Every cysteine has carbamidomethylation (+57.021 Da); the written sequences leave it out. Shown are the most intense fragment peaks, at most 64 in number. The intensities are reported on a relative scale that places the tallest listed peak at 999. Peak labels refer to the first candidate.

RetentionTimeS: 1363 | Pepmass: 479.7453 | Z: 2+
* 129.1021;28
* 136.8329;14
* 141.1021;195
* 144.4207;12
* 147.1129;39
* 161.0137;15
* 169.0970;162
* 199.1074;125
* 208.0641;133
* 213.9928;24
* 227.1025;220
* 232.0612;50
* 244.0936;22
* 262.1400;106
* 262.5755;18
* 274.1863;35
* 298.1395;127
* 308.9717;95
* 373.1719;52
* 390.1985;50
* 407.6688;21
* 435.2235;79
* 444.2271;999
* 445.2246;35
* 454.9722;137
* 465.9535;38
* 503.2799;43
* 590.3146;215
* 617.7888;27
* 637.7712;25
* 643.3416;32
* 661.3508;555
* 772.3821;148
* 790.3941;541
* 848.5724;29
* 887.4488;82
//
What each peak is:
m/z 444.23: y8^2
m/z 661.35: y6
m/z 790.39: y7
m/z 227.10: int(PE)
m/z 590.31: y5
m/z 141.10: a2
m/z 169.10: b2
m/z 772.38: y7-H2O
m/z 298.14: b3
m/z 199.11: int(PE-CO)
m/z 262.14: y2
m/z 887.45: y8
m/z 435.22: y8-H2O^2
m/z 373.17: y3-NH3
m/z 390.20: y3
m/z 503.28: y4
m/z 147.11: y1
m/z 643.34: y6-H2O
m/z 129.10: y1-H2O
m/z 244.09: int(QD)
Peptide: APEASLQDK 99%
Backbone bonds with an ion: 8 of 8
Precursor neutral mass: 957.476 Da
Order not shown by the fragments: none

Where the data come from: The biological material was derived from Homo sapiens. Proteins were cut into peptides with trypsin. How were the ions fragmented? By HCD.